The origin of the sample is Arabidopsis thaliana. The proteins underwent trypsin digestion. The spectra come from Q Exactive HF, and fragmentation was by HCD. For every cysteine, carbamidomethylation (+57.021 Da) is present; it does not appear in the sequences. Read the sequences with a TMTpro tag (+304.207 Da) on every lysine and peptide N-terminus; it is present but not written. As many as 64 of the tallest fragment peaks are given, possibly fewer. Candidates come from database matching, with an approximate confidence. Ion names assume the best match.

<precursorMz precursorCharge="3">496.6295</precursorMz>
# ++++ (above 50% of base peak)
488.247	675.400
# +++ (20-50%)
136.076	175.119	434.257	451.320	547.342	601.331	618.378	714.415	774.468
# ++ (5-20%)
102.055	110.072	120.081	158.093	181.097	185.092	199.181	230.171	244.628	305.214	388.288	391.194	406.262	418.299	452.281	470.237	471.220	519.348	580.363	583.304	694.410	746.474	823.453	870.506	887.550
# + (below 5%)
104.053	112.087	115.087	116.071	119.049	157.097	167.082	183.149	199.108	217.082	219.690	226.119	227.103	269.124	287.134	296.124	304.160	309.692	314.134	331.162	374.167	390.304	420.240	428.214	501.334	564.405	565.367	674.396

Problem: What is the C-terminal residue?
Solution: Arginine (R).

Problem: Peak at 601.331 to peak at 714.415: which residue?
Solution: The distance between the peaks is 113.084, which fits the residue mass of leucine or isoleucine (L/I), 113.084.

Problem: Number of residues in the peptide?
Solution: A total of 11 residues.

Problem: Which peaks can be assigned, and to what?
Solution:
175.119: y1
304.160: y2
391.194: y3
488.247: y4
244.628: y4++
601.331: y5
714.415: y6
870.506: y8
434.257: b1
547.342: b2
618.378: b3
675.400: b4
774.468: b5
887.550: b6
158.093: y1-NH3
287.134: y2-NH3
374.167: y3-NH3
470.237: y4-H2O
471.220: y4-NH3
406.262: a1
519.348: a2
746.474: a5
157.097: int GV
167.082: int PS-H2O
185.092: int PS
217.082: int SE
296.124: int PSE-H2O
314.134: int PSE
102.055: imm E
112.087: imm R-NH3
305.214: whole tag

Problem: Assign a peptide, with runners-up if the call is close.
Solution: EIAGVIIPSER - almost certain

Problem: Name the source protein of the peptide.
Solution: Ribosomal RNA small subunit methyltransferase G (At2g45990, A0A178W200), residues 172 to 182.